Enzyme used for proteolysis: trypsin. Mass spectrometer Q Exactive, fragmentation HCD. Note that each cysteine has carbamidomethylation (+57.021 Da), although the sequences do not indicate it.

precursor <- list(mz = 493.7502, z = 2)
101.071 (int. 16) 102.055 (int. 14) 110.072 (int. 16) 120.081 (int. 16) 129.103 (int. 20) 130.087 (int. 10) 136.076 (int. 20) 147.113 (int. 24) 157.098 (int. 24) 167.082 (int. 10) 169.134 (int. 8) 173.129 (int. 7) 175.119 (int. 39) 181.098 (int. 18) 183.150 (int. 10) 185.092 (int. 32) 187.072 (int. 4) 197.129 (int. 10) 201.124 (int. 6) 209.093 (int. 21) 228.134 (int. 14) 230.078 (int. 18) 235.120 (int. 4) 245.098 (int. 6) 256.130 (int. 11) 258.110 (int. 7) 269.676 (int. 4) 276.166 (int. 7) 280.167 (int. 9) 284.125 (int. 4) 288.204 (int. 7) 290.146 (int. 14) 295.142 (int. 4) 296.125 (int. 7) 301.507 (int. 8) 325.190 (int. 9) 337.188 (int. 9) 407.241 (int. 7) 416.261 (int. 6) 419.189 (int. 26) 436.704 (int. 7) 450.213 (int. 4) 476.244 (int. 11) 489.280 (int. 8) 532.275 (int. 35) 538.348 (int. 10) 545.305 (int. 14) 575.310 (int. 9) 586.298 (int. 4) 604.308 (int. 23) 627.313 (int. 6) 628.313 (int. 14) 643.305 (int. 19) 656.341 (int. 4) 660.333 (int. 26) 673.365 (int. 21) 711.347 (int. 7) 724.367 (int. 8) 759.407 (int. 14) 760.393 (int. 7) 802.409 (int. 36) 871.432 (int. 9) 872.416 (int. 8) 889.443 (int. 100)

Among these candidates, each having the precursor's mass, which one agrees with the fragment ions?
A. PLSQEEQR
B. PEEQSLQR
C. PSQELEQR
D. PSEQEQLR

It is D, PSEQEQLR. Compare the matched b and y ions: 2 for A, 4 for B, 5 for C and 9 for D.

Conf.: firm
Peaks accounted for: [(101.071, "imm Q"), (102.055, "imm E"), (157.098, "a2"), (167.082, "b2-H2O"), (175.119, "y1"), (185.092, "b2"), (288.204, "y2"), (296.125, "b3-H2O"), (337.188, "y5++"), (416.261, "y3"), (545.305, "y4"), (656.341, "y5-NH3"), (673.365, "y5"), (802.409, "y6"), (871.432, "y7-H2O"), (872.416, "y7-NH3"), (889.443, "y7")]